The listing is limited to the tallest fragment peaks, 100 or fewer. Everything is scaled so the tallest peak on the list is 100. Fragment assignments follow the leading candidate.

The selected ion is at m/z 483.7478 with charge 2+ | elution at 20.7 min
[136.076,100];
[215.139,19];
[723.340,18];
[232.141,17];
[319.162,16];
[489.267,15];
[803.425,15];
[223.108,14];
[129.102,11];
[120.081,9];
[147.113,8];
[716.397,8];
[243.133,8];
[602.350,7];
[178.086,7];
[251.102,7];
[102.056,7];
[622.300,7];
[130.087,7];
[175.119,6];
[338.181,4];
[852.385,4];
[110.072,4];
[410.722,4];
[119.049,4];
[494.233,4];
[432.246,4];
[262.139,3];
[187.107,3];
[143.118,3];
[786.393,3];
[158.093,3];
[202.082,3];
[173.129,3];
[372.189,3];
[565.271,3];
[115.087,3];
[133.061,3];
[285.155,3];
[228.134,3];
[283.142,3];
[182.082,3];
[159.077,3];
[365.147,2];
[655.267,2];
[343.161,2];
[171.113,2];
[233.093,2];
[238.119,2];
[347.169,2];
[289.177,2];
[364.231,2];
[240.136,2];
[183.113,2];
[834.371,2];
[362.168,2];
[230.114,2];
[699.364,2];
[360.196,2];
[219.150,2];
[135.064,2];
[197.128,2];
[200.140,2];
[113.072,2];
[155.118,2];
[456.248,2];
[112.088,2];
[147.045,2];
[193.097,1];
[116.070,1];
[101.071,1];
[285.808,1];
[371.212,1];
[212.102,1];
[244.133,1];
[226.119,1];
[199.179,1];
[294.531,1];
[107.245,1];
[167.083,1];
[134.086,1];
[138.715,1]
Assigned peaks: y1-H2O (129.102) | y1-NH3 (130.087) | Y immonium (136.076) | internal-LG-CO (143.118) | y1 (147.113) | internal-LG (171.113) | internal-NL-CO (200.140) | internal-SN (202.082) | a2 (223.108) | internal-NL (228.134) | b2-H2O (233.093) | b2 (251.102) | y2 (262.139) | internal-NLG (285.155) | y3 (319.162) | internal-GIGD (343.161) | b3 (365.147) | internal-SNLG (372.189) | y4 (432.246) | y5 (489.267) | y6 (602.350) | y7-NH3 (699.364) | y7 (716.397) | y8-NH3 (786.393) | y8 (803.425)
Proposed peptides:
1) YSNLGIGDK: 99%
Calculated monoisotopic mass: 965.4818 Da | Explained intensity: 55% | Cleavages seen: 8 of 8 | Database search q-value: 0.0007 | Measured neutral mass: 965.481 Da | Order taken from the database: none

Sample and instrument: The proteins underwent trypsin digestion. Data were collected with HCD fragmentation on Q Exactive HF.